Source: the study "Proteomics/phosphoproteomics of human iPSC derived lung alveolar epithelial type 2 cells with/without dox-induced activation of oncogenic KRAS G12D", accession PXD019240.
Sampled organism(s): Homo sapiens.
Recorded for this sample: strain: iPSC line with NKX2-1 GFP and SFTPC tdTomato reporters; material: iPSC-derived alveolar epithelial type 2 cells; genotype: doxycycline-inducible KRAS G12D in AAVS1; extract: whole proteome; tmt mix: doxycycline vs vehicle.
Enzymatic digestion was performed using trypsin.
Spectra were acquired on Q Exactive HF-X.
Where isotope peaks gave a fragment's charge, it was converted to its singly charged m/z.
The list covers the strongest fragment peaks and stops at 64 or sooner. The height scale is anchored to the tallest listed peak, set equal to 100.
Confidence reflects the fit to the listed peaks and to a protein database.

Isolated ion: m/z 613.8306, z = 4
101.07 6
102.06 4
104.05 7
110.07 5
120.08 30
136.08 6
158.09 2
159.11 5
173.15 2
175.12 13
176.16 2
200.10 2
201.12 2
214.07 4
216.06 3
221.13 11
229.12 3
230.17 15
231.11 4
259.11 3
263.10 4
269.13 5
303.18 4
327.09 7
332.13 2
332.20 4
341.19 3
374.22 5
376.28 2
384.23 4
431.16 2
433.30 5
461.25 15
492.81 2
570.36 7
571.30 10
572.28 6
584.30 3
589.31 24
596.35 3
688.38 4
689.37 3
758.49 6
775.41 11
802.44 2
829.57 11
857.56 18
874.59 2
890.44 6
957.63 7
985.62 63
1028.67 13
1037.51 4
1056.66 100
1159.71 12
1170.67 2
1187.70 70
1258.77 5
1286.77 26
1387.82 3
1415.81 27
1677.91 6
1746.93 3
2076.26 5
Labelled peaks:
m/z 175.12: y1 +R
m/z 303.18: y2 +Q
m/z 374.22: y3 +A
m/z 461.25: y4 +S
m/z 589.31: y5 +Q
m/z 688.38: y6 +V
m/z 775.41: y7 +S
m/z 890.44: y8 +D
m/z 1037.51: y9 +F
m/z 758.49: b3 +(tmt)-K(tmt)NG
m/z 857.56: b4 +V
m/z 985.62: b5 +Q
m/z 1056.66: b6 +A
m/z 1187.70: b7 +M
m/z 1286.77: b8 +V
m/z 1415.81: b9 +E
m/z 1677.91: b11 +FD
m/z 158.09: y1-NH3
m/z 571.30: y5-H2O
m/z 572.28: y5-NH3
m/z 1170.67: b7-NH3
m/z 1746.93: b12-H2O
m/z 829.57: a4
m/z 957.63: a5
m/z 1028.67: a6
m/z 1159.71: a7
m/z 1258.77: a8
m/z 1387.82: a9
m/z 200.10: int(QA)
m/z 201.12: int(VE-CO)
m/z 229.12: int(VE)
m/z 263.10: int(FD)
m/z 101.07: imm. Q
m/z 102.06: imm. E
m/z 104.05: imm. M
m/z 120.08: imm. F
m/z 230.17: intact tag
Peptide matches: {"(tmt)-K(tmt)NGVQAMVEFDSVQSAQR": 0.99}
Modifications: a TMT 6/10/11-plex tag on the N-terminus and a TMT 6/10/11-plex tag on K1
Monoisotopic mass: 2451.2946 Da
Precursor error: -0.5 ppm
Share of listed intensity explained: 84%
Organism: Homo sapiens
Neutral mass: 2451.293 Da
Residues whose order the peaks leave open: K1-G3